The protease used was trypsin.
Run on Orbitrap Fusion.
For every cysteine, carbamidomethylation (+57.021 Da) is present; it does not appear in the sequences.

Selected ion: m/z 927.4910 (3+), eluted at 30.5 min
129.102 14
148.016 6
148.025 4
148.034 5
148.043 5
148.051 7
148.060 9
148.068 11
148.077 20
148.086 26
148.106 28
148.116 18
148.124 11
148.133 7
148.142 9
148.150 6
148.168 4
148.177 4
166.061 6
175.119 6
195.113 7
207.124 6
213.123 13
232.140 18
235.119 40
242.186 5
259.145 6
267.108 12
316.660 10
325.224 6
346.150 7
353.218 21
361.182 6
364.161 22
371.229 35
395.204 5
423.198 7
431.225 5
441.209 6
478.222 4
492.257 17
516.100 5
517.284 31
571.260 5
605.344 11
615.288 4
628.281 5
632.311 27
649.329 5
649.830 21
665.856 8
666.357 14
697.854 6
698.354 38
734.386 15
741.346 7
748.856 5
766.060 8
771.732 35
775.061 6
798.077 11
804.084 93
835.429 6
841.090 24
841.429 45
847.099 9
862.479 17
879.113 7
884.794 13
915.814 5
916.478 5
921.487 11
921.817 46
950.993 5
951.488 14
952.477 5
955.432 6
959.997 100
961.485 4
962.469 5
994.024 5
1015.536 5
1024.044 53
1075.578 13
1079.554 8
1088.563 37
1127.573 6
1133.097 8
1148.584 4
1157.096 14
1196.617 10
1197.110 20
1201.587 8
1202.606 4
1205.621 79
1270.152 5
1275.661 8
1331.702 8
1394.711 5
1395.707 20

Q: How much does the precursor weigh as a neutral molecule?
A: 2779.451 Da, the result of (m/z minus 1.00728) times 3.

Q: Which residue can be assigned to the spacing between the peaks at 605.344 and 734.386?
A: The step is 129.042; glutamate (E) has residue mass 129.043 and matches it.

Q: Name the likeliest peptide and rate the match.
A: KLEPHEKPLLVQLNWHADDREGR, probability 0.99

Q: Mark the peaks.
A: 175.119 is y(1), 232.140 is y(2), 361.182 is y(3), 517.284 is y(4), 259.145 is y(4)²⁺, 632.311 is y(5), 316.660 is y(5)²⁺, 955.432 is y(8), 478.222 is y(8)²⁺, 571.260 is y(9)²⁺, 628.281 is y(10)²⁺, 748.856 is y(12)²⁺, 959.997 is y(16)²⁺, 1024.044 is y(17)²⁺, 1088.563 is y(18)²⁺, 1157.096 is y(19)²⁺, 1205.621 is y(20)²⁺, 804.084 is y(20)³⁺, 1270.152 is y(21)²⁺, 847.099 is y(21)³⁺, 884.794 is y(22)³⁺, 242.186 is b(2), 371.229 is b(3), 605.344 is b(5), 734.386 is b(6), 862.479 is b(7), 615.288 is y(5)-NH3, 950.993 is y(16)-H2O²⁺, 951.488 is y(16)-NH3²⁺, 1015.536 is y(17)-NH3²⁺, 1079.554 is y(18)-H2O²⁺, 1148.584 is y(19)-NH3²⁺, 1196.617 is y(20)-H2O²⁺, 1197.110 is y(20)-NH3²⁺, 353.218 is b(3)-H2O, 921.487 is prec-H2O³⁺, 921.817 is prec-NH3³⁺, 207.124 is internal PH-CO, 235.119 is internal PH, 267.108 is internal HE, 346.150 is internal EPH-H2O, 364.161 is internal EPH, 395.204 is internal HEK, 492.257 is internal PHEK